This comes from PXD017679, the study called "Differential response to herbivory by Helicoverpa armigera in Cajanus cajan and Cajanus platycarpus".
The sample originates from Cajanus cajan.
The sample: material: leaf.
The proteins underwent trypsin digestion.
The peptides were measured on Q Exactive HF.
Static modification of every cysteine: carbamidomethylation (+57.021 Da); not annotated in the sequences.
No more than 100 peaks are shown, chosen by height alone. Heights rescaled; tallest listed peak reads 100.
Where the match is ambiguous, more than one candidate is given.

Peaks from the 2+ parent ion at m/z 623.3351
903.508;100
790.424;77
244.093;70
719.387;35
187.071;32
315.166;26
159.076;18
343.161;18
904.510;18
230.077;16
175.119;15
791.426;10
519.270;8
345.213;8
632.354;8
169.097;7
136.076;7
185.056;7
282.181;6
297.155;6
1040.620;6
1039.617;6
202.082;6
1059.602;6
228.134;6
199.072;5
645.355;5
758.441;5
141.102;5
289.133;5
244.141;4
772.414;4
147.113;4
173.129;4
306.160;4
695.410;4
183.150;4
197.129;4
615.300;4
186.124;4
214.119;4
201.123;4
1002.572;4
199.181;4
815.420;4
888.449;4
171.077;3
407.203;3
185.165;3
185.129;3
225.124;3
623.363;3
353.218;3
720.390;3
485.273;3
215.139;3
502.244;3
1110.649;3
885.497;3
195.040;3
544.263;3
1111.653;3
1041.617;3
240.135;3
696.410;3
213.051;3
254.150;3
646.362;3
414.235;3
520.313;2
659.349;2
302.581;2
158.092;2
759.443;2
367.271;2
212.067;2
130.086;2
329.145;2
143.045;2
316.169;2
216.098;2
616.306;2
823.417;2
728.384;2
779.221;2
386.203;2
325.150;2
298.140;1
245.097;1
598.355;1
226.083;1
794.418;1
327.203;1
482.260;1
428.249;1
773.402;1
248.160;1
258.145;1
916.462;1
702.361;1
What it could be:
1. DAGVIASLNVMR - firm
Mods: none
Calculated monoisotopic mass: 1244.6547 Da
Error: +0.8 ppm
Bond coverage: 9 of 11
Species: Cajanus cajan
Measured neutral mass: 1244.656 Da
Residues whose order the peaks leave open: D1-A2, N9-V10
Peak assignments:
y8	903.508
y7	790.424
b3	244.093
y6	719.387
b2	187.071
a4	315.166
a2	159.076
b4	343.161
y8 13C	904.510
y1	175.119
y7 13C	791.426
y4	519.270
y5	632.354
y10	1059.602
LN internal	228.134
y2-NH3	289.133
y7-H2O	772.414
SL-CO internal	173.129
y2	306.160
NV-CO internal	186.124
NV internal	214.119
SL internal	201.123
y9	1002.572
IA internal	185.129
y6 13C	720.390
y4-NH3	502.244
y8-H2O	885.497
SLNV internal	414.235
y1-NH3	158.092
a4 13C	316.169
a3	216.098
ASLN internal	386.203
b4-H2O	325.150
b3 13C	245.097
b3-H2O	226.083
LNV internal	327.203
y7-NH3	773.402
y6-NH3	702.361